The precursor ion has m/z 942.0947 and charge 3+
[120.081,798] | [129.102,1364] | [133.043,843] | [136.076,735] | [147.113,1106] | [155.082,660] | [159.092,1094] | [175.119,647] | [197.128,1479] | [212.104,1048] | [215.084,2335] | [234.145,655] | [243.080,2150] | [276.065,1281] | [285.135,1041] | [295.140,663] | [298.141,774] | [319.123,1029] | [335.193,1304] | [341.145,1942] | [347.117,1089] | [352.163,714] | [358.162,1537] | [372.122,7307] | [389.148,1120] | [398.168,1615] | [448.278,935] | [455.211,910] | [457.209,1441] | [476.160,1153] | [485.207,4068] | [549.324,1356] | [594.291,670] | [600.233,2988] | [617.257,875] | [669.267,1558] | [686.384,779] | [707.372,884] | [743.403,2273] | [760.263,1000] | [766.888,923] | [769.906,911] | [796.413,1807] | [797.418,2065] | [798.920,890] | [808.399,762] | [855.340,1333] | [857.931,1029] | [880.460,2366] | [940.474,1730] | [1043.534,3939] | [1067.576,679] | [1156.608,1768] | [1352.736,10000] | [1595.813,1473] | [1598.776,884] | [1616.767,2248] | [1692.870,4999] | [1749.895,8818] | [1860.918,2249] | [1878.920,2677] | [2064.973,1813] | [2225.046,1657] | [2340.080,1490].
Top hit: C[Pyro-carbamidomethyl]VELDC[Carbamidomethyl]WEGPGGEPVIYHGHTLTSK 0.75
Fragment ions: y12 1352.736, y17 1749.895, b3 372.122, y16 1692.870, b4 485.207, y9 1043.534, b5 600.233, y18 1878.920, y8 880.460, a2 215.084, y7 743.403, y18-H2O 1860.918, b2 243.080, int(EGPG) 341.145, y10 1156.608, y20 2225.046, int(ELD) 358.162, y21 2340.080, int(PV) 197.128, y15 1595.813, a4 457.209, y1-H2O 129.102, y5 549.324, y3 335.193, int(DC[Carbamidomethyl]) 276.065, int(C[Carbamidomethyl]WE) 476.160, int(LDC[Carbamidomethyl]) 389.148, y1 147.113, y3-H2O^2+ 159.092, int(C[Carbamidomethyl]W) 347.117, int(GPG) 212.104, int(C[Carbamidomethyl]W-CO) 319.123, b6 760.263, y4 448.278, y14^2+ 769.906, imm(C(cam)) 133.043, y6 686.384, imm(Y) 136.076, int(GP) 155.082, y2 234.145

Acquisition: Biological source: Homo sapiens. The study asks how LAMP2A, whose levels decline with aging, affects endosomal maturation, the protein content of endosomes and the exosome pathway in retinal pigment epithelial cells. Wild-type and knockout ARPE-19 cells were compared by label-free proteomics of small extracellular vesicles, early endosomes and late endosomes. Sample details: strain: ARPE-19; material: late endosomes; genotype: wild type. Proteolysis was carried out with trypsin. Spectra were acquired on Q Exactive HF.